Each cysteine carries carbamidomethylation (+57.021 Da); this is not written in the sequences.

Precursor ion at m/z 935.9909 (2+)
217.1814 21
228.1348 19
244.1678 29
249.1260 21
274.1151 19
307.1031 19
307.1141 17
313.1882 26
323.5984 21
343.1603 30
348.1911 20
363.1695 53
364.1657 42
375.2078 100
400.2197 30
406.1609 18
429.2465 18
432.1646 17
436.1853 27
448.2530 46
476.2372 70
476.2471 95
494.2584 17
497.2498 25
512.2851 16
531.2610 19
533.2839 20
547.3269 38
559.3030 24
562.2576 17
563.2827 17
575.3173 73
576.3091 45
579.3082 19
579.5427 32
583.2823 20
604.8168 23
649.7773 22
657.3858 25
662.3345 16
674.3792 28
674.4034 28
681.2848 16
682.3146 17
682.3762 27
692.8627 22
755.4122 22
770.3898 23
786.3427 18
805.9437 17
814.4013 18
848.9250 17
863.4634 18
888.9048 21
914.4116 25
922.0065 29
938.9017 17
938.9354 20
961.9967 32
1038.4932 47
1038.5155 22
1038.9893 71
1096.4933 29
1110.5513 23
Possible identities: {"TFNLVVSEPSHTAIMPK": 0.95}
Elemental formula: C84H135N21O25S; Theoretical neutral mass: 1869.9659 Da; Precursor mass error: +0.7 ppm; Matched intensity: 27%; Cleavages seen: 8 of 16; Observed mass: 1869.967 Da; Stretches of unproven order: T1-F2, E8-I14, P16-K17
Matched peaks:
244.1678 → y2
249.1260 → b2
363.1695 → b3
375.2078 → y3
448.2530 → a4
476.2471 → b4
575.3173 → b5
674.3792 → b6
814.4013 → b15^2+
1110.5513 → y10

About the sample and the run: Biological source: Chromera velia. Sample conditions: extract: in-gel tryptic digest. Protease for the digest: trypsin. Note that the instrument was timsTOF SCP.